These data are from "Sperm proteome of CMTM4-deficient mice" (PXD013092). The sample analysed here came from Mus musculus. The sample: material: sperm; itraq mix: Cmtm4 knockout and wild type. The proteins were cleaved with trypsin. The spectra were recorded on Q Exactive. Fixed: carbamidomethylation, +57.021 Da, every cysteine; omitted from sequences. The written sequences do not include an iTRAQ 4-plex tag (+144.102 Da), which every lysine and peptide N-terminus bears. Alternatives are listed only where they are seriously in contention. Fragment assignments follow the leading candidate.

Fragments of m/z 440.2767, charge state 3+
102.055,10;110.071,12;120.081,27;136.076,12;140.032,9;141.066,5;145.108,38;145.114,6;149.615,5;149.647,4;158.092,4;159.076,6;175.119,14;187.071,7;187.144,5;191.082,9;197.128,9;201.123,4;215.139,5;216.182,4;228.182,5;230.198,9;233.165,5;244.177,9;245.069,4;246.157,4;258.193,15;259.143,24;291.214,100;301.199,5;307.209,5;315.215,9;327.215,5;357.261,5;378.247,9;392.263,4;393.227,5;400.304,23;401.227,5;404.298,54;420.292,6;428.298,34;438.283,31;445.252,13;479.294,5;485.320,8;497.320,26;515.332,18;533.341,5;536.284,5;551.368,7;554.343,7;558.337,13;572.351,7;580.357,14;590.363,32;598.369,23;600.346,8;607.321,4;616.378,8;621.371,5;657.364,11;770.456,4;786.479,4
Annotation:
y1 +K	291.214
y2 +L	404.298
y3 +E	533.341
y4 +G	590.363
b1 +L	258.193
b2 +G	315.215
b3 +L	428.298
b4 +S	515.332
b5 +T	616.378
b7 +LG	786.479
y4-H2O	572.351
b4-H2O	497.320
b5-H2O	598.369
a1	230.198
a3	400.304
internal-GE-CO	159.076
internal-GE	187.071
internal-TL-CO	187.144
internal-TL-H2O	197.128
internal-LS	201.123
internal-TL	215.139
imm(E)	102.055
cleaved tag	145.108
Sequence: LGLSTLGELK, 0.99
Modified residues: only the fixed ones; Elemental formula: C54[13C]6H107N13[15N]2O17; Monoisotopic mass: 1317.8111 Da; Backbone bonds with an ion: 9 of 9; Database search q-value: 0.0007; Protein: Tumor protein D54 (Tpd52l2, Q9CYZ2); Location: 81-90; Taxon: Mus musculus; Measured neutral mass: 1317.808 Da